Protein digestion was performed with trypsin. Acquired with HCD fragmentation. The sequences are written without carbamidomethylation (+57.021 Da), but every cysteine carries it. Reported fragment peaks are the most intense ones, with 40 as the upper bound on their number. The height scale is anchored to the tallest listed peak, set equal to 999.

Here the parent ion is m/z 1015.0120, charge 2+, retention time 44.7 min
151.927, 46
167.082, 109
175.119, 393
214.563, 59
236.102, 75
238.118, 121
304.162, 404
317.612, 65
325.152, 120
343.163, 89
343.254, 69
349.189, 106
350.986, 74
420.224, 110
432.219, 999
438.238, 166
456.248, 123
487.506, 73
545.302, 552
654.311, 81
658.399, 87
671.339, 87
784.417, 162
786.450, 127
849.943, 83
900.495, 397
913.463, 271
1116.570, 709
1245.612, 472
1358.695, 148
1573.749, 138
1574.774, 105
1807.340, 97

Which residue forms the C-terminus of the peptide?
Arginine, symbol R.

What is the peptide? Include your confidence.
PSASLSQLESQ[Deamidated]NQLLQER [90%]; else PSASLSQLESQN[Deamidated]QLLQER [10%]
The fragments leave the site open.

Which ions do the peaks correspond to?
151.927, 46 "none"
167.082, 109 "b2-H2O"
175.119, 393 "y1"
214.563, 59 "none"
236.102, 75 "none"
238.118, 121 "b3-H2O"
304.162, 404 "y2"
317.612, 65 "none"
325.152, 120 "b4-H2O"
343.163, 89 "b4"
343.254, 69 "none"
349.189, 106 "none"
350.986, 74 "none"
420.224, 110 "none"
432.219, 999 "y3"
438.238, 166 "b5-H2O"
456.248, 123 "b5"
487.506, 73 "none"
545.302, 552 "y4"
654.311, 81 "b7-NH3"
658.399, 87 "y5"
671.339, 87 "b7"
784.417, 162 "b8"
786.450, 127 "y6"
849.943, 83 "none"
900.495, 397 "y7"
913.463, 271 "b9"
1116.570, 709 "y9"
1245.612, 472 "y10"
1358.695, 148 "y11"
1573.749, 138 "none"
1574.774, 105 "none"
1807.340, 97 "none"

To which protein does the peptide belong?
Cingulin (CGN, Q9P2M7), residues 1043 to 1060.